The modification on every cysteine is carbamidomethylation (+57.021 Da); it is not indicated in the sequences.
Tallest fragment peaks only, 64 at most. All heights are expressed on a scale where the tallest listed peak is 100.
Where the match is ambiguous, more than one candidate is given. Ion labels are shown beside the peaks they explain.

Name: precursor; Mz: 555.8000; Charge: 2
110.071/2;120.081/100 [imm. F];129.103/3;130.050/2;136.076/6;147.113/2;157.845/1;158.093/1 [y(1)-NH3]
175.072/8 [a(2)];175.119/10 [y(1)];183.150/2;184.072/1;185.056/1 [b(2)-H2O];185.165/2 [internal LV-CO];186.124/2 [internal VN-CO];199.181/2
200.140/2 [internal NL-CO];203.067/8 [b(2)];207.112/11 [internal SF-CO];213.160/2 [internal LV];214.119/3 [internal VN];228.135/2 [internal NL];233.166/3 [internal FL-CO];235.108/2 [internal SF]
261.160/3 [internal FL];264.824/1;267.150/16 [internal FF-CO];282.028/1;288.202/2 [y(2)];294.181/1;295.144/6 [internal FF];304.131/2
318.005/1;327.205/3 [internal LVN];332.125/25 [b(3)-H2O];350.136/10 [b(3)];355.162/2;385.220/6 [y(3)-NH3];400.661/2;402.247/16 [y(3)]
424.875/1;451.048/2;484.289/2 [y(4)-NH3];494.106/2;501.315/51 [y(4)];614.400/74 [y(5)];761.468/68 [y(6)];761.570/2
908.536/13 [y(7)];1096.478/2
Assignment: DSFFLVNLR
Assignment confidence: secure, 99%
Modified residues: none
Molecular formula: C52H79N13O14
Theoretical neutral mass: 1109.5869 Da
Error: -1.3 ppm
Cleavages seen: 7 of 8

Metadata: Source species: Homo sapiens. Fragmentation: HCD.